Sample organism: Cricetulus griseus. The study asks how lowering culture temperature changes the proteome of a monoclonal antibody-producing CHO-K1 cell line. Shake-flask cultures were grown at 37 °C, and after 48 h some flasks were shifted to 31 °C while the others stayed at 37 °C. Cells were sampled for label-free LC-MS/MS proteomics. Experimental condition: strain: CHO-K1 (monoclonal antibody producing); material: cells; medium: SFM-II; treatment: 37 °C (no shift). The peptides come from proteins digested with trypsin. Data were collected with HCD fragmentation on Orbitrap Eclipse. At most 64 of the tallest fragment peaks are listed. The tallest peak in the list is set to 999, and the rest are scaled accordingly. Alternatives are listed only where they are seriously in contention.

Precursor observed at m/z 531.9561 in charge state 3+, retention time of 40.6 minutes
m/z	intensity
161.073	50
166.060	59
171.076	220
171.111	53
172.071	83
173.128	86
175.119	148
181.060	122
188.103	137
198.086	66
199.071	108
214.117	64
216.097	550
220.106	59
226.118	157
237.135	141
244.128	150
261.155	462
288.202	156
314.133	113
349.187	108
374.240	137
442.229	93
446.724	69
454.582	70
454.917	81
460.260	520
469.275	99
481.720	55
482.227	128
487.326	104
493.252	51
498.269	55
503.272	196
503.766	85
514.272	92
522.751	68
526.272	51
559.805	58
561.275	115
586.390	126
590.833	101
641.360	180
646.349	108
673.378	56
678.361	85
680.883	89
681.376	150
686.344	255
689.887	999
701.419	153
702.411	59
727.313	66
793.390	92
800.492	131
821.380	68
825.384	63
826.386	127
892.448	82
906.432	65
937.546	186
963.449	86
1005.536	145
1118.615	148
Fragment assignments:
261.155: y2+ +NK
374.240: y3+ +I
487.326: y4+ +L
586.390: y5+ +V
701.419: y6+ +D
800.492: y7+ +V
937.546: y8+ +H
469.275: y8++
590.833: y10++ +DK
641.360: y11++ +T
689.887: y12++ +P
460.260: y12+++
216.097: b2+ +TN
244.128: y2-NH3+
680.883: y12-H2O++
681.376: y12-NH3++
198.086: b2-H2O+
199.071: b2-NH3+
188.103: a2+
237.135: HV internal
314.133: PTD internal
442.229: PTDK internal
Possible identities:
1) TNPTDKHVDVLINK, near certain, 99%
PTMs: none; Elemental formula: C69H116N20O23; Error: -3.6 ppm; Bond coverage: 10 of 13; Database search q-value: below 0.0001; Protein match: Sterol carrier protein 2 (Scp2, G3GW11); Measured neutral mass: 1592.846 Da; Order taken from the database: T1-N2, D5-K6, N13-K14